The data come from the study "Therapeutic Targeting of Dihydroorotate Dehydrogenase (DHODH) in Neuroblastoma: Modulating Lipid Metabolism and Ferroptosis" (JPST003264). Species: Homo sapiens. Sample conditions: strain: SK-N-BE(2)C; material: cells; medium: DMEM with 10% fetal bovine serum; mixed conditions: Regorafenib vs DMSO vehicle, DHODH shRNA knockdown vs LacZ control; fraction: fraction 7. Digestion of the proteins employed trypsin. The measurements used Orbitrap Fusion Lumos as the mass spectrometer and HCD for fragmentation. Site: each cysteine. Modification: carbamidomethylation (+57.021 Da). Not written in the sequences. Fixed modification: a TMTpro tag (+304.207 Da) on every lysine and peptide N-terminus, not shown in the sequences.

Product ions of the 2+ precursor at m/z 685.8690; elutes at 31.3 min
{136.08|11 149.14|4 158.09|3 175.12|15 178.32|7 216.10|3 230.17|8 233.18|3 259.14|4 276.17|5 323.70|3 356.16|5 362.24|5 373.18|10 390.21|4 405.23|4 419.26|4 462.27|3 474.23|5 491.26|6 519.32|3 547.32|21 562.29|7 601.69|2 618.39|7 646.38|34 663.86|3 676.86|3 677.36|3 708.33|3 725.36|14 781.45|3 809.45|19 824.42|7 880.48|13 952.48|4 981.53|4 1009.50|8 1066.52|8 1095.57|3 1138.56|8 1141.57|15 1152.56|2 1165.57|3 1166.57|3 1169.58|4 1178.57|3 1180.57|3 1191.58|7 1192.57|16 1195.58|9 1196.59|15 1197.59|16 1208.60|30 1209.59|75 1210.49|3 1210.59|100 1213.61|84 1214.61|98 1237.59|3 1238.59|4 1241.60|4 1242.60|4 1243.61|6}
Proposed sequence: GGQVYATNTR (high)
Mods: only the fixed ones
Precursor mass error: -2.9 ppm
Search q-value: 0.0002
From protein: Protein transport protein Sec24D (SEC24D, O94855)
Position in protein: 279-288
Taxon: Homo sapiens
Observed mass: 1369.723 Da
Order taken from the database: none
Ions assigned: 136.08 [imm Y]; 158.09 [y1-17]; 175.12 [y1]; 259.14 [y2-17]; 276.17 [y2]; 362.24 [b1]; 373.18 [y3-17]; 390.21 [y3]; 419.26 [b2]; 474.23 [y4-17]; 491.26 [y4]; 519.32 [a3]; 547.32 [b3]; 562.29 [y5]; 618.39 [a4]; 646.38 [b4]; 676.86 [prec-18^2+]; 677.36 [prec-17^2+]; 708.33 [y6-17]; 725.36 [y6]; 781.45 [a5]; 809.45 [b5]; 824.42 [y7]; 880.48 [b6]; 952.48 [y8]; 981.53 [b7]; 1009.50 [y9]; 1095.57 [b8]